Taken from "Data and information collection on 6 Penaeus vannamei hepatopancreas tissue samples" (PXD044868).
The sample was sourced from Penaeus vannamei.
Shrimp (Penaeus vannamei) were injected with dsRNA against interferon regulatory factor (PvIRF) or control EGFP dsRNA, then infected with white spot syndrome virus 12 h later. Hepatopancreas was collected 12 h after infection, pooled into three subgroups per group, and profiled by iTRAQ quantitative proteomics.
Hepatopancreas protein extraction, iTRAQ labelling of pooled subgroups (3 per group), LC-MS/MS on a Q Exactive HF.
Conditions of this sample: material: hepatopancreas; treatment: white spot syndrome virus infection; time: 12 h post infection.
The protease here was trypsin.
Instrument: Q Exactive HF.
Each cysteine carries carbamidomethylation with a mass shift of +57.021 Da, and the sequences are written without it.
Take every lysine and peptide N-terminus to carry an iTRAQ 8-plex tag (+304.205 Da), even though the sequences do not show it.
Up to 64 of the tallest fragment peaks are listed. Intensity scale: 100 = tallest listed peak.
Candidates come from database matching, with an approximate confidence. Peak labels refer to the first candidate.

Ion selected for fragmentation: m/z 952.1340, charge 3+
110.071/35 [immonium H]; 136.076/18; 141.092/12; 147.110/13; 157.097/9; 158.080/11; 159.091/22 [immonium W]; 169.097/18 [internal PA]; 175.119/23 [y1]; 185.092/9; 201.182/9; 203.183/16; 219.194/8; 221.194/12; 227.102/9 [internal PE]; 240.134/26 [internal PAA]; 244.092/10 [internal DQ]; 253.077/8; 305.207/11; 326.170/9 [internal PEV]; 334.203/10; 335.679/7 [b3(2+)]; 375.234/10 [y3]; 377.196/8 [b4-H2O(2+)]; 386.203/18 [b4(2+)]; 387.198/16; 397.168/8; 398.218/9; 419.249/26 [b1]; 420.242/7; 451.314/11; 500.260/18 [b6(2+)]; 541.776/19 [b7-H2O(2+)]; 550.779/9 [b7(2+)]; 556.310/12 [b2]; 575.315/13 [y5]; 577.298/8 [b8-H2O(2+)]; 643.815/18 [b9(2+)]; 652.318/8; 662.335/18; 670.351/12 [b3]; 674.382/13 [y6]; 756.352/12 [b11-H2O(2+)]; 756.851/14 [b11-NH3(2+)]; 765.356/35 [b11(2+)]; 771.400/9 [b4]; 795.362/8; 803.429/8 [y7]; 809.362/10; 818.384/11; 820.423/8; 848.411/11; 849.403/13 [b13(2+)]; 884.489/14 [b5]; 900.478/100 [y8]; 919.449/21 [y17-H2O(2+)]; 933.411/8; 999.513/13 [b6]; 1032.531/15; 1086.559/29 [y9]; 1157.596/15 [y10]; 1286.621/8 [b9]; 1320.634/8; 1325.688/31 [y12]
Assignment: NHNTIDTADQDPAAWPEVAEISR - 0.99
Modified residues: only the fixed ones; Molecular formula: C115[13C]7H188N35[15N]O43; Monoisotopic mass: 2853.3836 Da; Precursor error: -1.2 ppm; From protein: Alpha glucosidase (C7M84_014136, A0A423SUA5); Position in protein: 659-681; Protein's organism: Penaeus vannamei; Precursor neutral mass: 2853.380 Da; Stretches of unproven order: A8-D9, Q10-D11, P12-A13, A19-E20, I21-S22